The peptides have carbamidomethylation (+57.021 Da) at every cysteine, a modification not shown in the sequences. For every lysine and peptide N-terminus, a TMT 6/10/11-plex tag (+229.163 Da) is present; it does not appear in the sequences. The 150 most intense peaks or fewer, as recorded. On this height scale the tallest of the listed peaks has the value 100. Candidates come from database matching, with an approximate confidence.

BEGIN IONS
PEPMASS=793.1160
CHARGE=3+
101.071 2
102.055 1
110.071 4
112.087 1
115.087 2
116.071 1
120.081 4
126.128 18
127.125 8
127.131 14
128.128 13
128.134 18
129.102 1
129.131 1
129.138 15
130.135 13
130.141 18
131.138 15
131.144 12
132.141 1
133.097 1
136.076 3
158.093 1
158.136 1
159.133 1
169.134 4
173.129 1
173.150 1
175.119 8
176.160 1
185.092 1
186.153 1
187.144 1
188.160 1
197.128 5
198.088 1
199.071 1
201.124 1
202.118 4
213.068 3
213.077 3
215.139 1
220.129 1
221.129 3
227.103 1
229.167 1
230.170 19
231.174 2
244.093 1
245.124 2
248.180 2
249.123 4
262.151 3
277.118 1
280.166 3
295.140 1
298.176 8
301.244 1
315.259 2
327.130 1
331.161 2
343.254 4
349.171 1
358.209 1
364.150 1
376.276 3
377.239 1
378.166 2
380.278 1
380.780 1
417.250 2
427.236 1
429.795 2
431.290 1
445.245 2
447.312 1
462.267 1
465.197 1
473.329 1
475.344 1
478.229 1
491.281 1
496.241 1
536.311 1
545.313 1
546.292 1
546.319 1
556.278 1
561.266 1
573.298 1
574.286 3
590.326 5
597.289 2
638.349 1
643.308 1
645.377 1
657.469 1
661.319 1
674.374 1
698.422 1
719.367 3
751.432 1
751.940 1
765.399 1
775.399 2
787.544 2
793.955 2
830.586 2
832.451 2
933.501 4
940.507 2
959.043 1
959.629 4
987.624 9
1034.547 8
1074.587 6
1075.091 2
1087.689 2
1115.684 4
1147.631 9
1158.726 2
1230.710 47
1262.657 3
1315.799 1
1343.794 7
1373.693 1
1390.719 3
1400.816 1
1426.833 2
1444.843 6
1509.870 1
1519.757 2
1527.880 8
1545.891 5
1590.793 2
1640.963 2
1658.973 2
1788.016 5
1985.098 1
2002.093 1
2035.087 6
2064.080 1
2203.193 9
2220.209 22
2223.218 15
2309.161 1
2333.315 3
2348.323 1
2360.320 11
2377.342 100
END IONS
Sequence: LSKAEQDITTLEQSISR, 99%
Modified residues: only the fixed ones
Mass error: -0.2 ppm
Explained intensity: 69%
Bonds covered: 14 of 16
Protein's organism: Homo sapiens
Observed mass: 2376.326 Da
Fragment assignments:
parent	2377.34
b7	1230.71
cleaved tag	230.17
tag reporter	130.14
tag reporter	126.13
tag reporter	128.13
tag reporter	129.14
tag reporter	131.14
tag reporter	127.13
tag reporter	128.13
tag reporter	130.14
tag reporter	131.14
b5	987.62
y10	1147.63
tag reporter	127.13
y1	175.12
b10-H2O	1527.88
y9	1034.55
b8	1343.79
b9	1444.84
y16	2035.09
b10	1545.89
y5	590.33
b12	1788.02
b6	1115.68
b1	343.25
y8	933.50
a5	959.63
y11	1262.66
y6	719.37
y12	1390.72
y2	262.15
y7	832.45
a6	1087.69
y4-NH3	445.25
a1	315.26
y2-NH3	245.12
b3	787.54
cleaved tag+i	231.17
y13	1519.76
Imm-Q	101.07
b9-H2O	1426.83
b11-H2O	1640.96
b4(2+)	429.80
y14	1590.79
b11	1658.97
y1-NH3	158.09
b14-H2O	1985.10
tag reporter	129.13
int. SKAE	645.38
y4	462.27
a8	1315.80
Imm-E	102.06
Imm-R-NH3	112.09
y12-NH3	1373.69
y3-NH3	358.21
tag reporter+i	132.14
y5-NH3	573.30

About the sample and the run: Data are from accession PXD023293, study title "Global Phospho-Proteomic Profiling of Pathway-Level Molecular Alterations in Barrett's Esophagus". Source organism: Homo sapiens. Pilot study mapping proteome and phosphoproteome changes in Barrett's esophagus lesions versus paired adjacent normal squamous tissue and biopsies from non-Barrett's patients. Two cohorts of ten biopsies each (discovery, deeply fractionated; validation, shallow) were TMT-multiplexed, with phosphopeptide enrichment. Sample conditions: material: esophageal biopsy; multiplexed: Barrett's esophagus, paired adjacent normal and non-Barrett's control biopsies. Peptides were produced with trypsin as the protease. The data come from Q Exactive HF-X. Fragment m/z values are singly charged equivalents where a charge could be assigned, and as recorded otherwise.